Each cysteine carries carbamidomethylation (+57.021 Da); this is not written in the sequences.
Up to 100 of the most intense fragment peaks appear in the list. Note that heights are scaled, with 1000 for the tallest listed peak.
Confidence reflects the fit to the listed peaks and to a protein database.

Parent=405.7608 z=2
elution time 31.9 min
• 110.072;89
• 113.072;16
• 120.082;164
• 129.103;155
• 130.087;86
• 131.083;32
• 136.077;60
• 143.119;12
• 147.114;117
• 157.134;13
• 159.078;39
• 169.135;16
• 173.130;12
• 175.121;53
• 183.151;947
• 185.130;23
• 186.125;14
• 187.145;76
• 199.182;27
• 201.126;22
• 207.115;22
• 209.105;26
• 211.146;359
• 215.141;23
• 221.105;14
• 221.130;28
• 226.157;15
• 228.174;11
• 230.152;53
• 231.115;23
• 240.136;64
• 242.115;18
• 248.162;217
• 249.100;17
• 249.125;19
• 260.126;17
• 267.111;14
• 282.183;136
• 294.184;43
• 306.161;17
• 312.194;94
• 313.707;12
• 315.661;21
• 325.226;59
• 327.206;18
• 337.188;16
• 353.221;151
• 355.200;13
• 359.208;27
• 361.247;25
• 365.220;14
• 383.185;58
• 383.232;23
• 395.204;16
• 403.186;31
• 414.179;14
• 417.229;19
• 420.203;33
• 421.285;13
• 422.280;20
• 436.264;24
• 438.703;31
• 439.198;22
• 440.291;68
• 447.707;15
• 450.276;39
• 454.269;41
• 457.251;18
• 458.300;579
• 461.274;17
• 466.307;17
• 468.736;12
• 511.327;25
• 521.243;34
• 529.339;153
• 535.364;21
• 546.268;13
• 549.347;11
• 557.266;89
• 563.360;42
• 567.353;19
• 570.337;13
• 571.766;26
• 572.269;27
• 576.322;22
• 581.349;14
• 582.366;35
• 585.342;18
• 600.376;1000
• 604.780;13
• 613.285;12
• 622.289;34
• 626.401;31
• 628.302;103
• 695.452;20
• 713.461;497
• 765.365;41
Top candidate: PLAAPLTK
How sure: confident
Elemental formula: C38H67N9O10
Monoisotopic mass: 809.5011 Da
Error: +7.3 ppm
From protein: IQ domain-containing protein N (IQCN, Q9H0B3)
Residues the ladder does not order: none
Annotation:
mz,ion
147.114,y1
248.162,y2
361.247,y3
458.300,y4
529.339,y5
600.376,y6
713.461,y7
211.146,b2
282.183,b3
353.221,b4
450.276,b5
563.360,b6
129.103,y1-H2O
130.087,y1-NH3
230.152,y2-H2O
440.291,y4-H2O
511.327,y5-H2O
582.366,y6-H2O
695.452,y7-H2O
183.151,a2
325.226,a4
422.280,a5
535.364,a6
157.134,int LA-CO
185.130,int LA
187.145,int LT-CO
215.141,int LT
240.136,int AAP
294.184,int PLT-H2O
312.194,int PLT
383.232,int APLT

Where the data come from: The sample comes from Homo sapiens. Digested with trypsin. How were the ions fragmented? By HCD.